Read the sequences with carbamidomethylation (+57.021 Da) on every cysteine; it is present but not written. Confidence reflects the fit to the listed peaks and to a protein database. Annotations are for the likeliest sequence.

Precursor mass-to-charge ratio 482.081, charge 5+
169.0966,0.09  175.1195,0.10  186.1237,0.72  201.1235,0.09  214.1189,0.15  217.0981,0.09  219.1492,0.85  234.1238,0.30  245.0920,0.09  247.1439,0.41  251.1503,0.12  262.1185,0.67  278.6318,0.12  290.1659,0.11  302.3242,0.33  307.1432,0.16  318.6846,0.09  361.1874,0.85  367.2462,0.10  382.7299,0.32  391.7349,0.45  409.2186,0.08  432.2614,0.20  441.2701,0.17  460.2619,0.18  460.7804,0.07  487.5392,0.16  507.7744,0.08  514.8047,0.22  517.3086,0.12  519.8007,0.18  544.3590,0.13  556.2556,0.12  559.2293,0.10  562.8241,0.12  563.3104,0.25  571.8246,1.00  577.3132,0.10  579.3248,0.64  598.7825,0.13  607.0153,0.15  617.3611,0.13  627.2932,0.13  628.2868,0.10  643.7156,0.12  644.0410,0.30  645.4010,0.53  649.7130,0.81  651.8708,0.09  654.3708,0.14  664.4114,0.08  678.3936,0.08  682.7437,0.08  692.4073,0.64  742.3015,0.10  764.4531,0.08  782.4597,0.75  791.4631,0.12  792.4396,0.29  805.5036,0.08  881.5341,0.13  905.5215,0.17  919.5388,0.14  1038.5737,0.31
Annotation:
ion	m/z
y9^2	571.82
a2	219.15
b3	361.19
y16^3	649.71
y6	782.46
int NV-CO	186.12
int FN	262.12
int PLRPDI	692.41
int PLRPD	579.32
y5	645.40
y6^2	391.73
b2	247.14
y6-H2O^2	382.73
b9	1038.57
int FN-CO	234.12
y9-NH3^2	563.31
y8^2	514.80
y7-H2O^2	432.26
b4	460.26
y7^2	441.27
int NV	214.12
y4	544.36
y7	881.53
y15^3	617.36
y9-H2O^2	562.82
int PLR	367.25
y17^3	682.74
y6-H2O	764.45
Assignment: VFNVPLRPDIINFVHTQLRK
Probability: 99%
Next best: none
Modifications: none | Elemental formula: C112H180N32O27 | Theoretical neutral mass: 2405.3696 Da | Bonds covered: 11 of 19 | Order taken from the database: V1-F2, L6-D9, Q17-K20
Likely also present: LHSAM[Oxidation]AVLDFFLHDCK/4 at m/z 480.73, with b2 251.15, y2 307.14, b4 409.22, b5 556.26, y4 559.23, b6 627.29

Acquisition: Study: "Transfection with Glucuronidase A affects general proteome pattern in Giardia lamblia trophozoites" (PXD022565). The sample was sourced from Giardia duodenalis assemblage B. Sample conditions: strain: WBC6; material: trophozoites; genotype: wild type (untransfected); medium: modified TYI-S-33. The enzyme used for digestion was trypsin. Spectra from Q Exactive HF, fragmentation method HCD.